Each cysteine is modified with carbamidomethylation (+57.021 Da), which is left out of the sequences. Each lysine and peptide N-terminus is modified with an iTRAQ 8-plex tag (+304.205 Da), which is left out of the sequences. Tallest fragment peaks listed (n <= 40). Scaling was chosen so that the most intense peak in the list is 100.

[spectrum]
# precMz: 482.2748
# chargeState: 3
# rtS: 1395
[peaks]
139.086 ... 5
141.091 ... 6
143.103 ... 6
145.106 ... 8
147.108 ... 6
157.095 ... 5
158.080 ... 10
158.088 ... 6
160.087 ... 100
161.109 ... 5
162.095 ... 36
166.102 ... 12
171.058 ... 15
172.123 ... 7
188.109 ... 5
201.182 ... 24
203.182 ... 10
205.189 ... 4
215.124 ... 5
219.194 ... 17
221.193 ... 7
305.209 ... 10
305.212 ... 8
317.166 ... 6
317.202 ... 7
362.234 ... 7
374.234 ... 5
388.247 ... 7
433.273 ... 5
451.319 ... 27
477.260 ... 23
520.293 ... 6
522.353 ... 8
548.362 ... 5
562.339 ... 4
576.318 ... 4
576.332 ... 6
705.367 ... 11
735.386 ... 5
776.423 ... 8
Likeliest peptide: GDVEAFAK, 99%
PTMs: only the fixed ones
Chemical formula: C51[13C]14H105N15[15N]2O19
Explained intensity: 21%
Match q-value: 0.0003
Precursor neutral mass: 1443.803 Da
Order not fixed by the main ion series: none
Identified fragments: 305.212 tag ion, 362.234 b1, 451.319 y1, 477.260 b2, 522.353 y2, 576.332 b3, 705.367 b4, 776.423 b5

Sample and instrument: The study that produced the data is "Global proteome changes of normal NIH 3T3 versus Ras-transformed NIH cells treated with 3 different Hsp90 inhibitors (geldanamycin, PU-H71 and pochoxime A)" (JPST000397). The specimen is from Mus musculus. Sample details: material: cultured fibroblast cells; time: 24 h treatment; medium: DMEM with 10% fetal bovine serum; mixed in run: normal NIH-3T3 and Ras-transformed NIH-3T3 cells treated with vehicle (DMSO), geldanamycin, PU-H71 or pochoxime A. Proteolytic enzyme: trypsin. Measured on TripleTOF 5600.